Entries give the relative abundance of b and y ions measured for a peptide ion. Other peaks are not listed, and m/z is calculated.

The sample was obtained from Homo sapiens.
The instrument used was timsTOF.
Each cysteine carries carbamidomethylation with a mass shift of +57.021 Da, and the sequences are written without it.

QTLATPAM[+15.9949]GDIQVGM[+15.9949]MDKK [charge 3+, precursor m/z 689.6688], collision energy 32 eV
919.446=100% = y17^2+
862.904=85% = y16^2+
827.386=58% = y15^2+
343.198=49% = b3
230.114=44% = b2
414.235=42% = b4

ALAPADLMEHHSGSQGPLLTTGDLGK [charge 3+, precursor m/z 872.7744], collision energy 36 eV
801.870=100% = b16^2+
1181.079=44% = y23^2+
590.314=41% = y6
912.450=39% = b9
1039.520=37% = y20^2+
917.458=34% = y18^2+
1014.004=28% = b20^2+

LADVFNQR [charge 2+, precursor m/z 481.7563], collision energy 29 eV
778.384=100% = y6
564.289=73% = y4
849.421=63% = y7
300.155=59% = b3
663.357=30% = y5
417.220=29% = y3
303.178=14% = y2
660.335=14% = b6

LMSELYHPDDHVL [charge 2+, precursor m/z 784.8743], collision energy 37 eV
483.256=100% = y4
695.336=76% = y6
874.413=70% = b7
1455.657=63% = y12
832.395=57% = y7
1108.542=49% = y9
461.206=46% = b4
737.354=44% = b6
1324.617=43% = y11
995.458=38% = y8
1338.578=24% = b11

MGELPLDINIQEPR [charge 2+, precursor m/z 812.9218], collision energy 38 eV
756.400=100% = y6
1194.648=90% = y10
431.196=57% = b4
318.112=49% = b3
869.484=47% = y7
641.333=31% = b6
869.444=30% = b8
272.172=29% = y2
1096.571=29% = b10
529.273=28% = y4
1097.595=24% = y9
401.214=23% = y3
528.249=20% = b5
984.511=18% = y8
756.360=16% = b7
642.357=13% = y5
1307.732=12% = y11
1353.672=9% = b12
983.487=9% = b9

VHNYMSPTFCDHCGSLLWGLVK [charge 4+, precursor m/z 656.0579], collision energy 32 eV
896.929=100% = y15^2+
635.342=99% = y11^2+
566.813=97% = y10^2+
514.241=91% = b4
953.887=67% = b16^2+
846.405=66% = y14^2+
897.345=66% = b15^2+
732.313=65% = b6
366.660=63% = b6^2+
945.456=63% = y16^2+
351.178=50% = b3
602.366=48% = y5
416.287=46% = y4
772.871=45% = y13^2+
988.971=44% = y17^2+
715.450=41% = y6
930.414=32% = b8
415.187=30% = b7^2+
828.534=27% = y7
972.588=25% = y9
1384.704=18% = y12
645.281=14% = b5

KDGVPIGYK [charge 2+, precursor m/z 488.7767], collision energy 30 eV
577.334=100% = y5
848.451=80% = y8
667.377=47% = b7
244.129=38% = b2
676.403=32% = y6
733.424=26% = y7
830.441=20% = b8
310.176=15% = y2
497.272=15% = b5
367.198=14% = y3
480.282=11% = y4
610.356=11% = b6
400.219=9% = b4

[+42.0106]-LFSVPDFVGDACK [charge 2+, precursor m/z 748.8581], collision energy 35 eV
1008.445=100% = y9
390.202=67% = b3
649.297=51% = y6
550.229=51% = y5
489.271=44% = b4
1107.514=42% = y10
303.170=41% = b2
493.208=37% = y4
911.393=35% = y8
796.366=34% = y7
307.143=33% = y2
378.181=33% = y3
1194.546=32% = y11
1190.573=29% = b11

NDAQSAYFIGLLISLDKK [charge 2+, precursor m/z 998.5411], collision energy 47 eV
516.205=100% = b5
750.305=92% = b7
230.077=85% = b2
275.208=79% = y2
301.114=78% = b3
503.319=73% = y4
703.435=68% = y6
1099.708=57% = y10
429.173=55% = b4
986.624=53% = y9
390.235=50% = y3
816.519=50% = y7
897.374=48% = b8
1293.647=46% = b12
590.351=45% = y5
1010.458=39% = b9
1480.877=38% = y13
929.603=38% = y8
1409.840=32% = y12
587.242=32% = b6
1246.777=32% = y11
1067.479=26% = b10

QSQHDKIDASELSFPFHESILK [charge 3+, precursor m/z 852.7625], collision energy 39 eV
485.771=100% = y8^2+
767.401=82% = y13^2+
559.306=66% = y9^2+
1107.066=59% = y19^2+
1352.644=58% = b12
793.876=56% = b14^2+
602.822=53% = y10^2+
589.356=51% = y5
596.242=45% = b5
676.826=43% = b12^2+
1117.604=42% = y9
1439.676=34% = b13
970.536=33% = y8
724.337=23% = b6

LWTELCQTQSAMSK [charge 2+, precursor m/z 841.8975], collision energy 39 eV
300.171=100% = b2
401.218=94% = b3
643.345=92% = b5
1449.650=83% = b12
880.419=65% = y8
1040.450=65% = y9
651.313=54% = y6
803.376=39% = b6
530.261=33% = b4
523.254=31% = y5
1153.534=19% = y10

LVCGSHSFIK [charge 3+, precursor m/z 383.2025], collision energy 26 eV
775.410=100% = y7
517.244=84% = b5
373.190=64% = b3
935.440=53% = y8
718.388=41% = y6